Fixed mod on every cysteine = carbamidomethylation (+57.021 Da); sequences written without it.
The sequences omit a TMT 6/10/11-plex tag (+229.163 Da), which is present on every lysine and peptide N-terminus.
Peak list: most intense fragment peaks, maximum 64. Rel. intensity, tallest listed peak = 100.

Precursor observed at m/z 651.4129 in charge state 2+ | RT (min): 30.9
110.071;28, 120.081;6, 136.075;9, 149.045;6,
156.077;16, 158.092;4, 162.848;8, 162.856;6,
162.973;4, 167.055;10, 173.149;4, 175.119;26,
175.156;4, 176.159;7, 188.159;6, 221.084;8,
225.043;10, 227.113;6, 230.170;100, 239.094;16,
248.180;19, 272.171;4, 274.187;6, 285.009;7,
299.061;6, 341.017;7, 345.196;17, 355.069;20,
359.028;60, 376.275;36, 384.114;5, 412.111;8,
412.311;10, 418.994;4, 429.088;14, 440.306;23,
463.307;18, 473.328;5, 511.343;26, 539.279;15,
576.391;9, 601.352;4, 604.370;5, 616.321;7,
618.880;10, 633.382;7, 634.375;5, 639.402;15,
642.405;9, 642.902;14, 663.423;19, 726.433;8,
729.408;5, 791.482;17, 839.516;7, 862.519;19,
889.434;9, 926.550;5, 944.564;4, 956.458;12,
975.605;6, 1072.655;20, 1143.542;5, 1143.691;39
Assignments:
* 376.275 = y1 +K
* 463.307 = y2 +S
* 576.391 = y3 +L
* 663.423 = y4 +S
* 791.482 = y5 +Q
* 862.519 = y6 +A
* 975.605 = y7 +L
* 440.306 = b2 +PL
* 511.343 = b3 +A
* 639.402 = b4 +Q
* 726.433 = b5 +S
* 839.516 = b6 +L
* 926.550 = b7 +S
* 412.311 = a2
* 642.405 = precursor-H2O++
* 642.902 = precursor-NH3++
* 230.170 = intact tag
Proposed peptide: PLAQSLSK
P(correct): 0.99
Modifications: only the fixed ones
Monoisotopic mass: 1300.8120 Da
Mass error: -0.6 ppm
Explained intensity: 40%
Backbone bonds with an ion: 7 of 7
Neutral mass: 1300.811 Da
Order not shown by the fragments: none

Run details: Sample organism: Oceanidesulfovibrio marinus. A sulfate-reducing bacterium isolated from deep-sea cold seep sediment was grown in sulfate-reducing medium with different added sulfur sources (sulfate, thiosulfate, sulfite, sulfide) or incubated in situ at a cold seep versus the laboratory, and its proteome was compared by TMT-labelled quantitative proteomics. The runs are high-pH reverse-phase fractions of a pooled TMT-labelled peptide mixture. Digestion: trypsin. Instrument = Q Exactive Plus; fragmentation = HCD.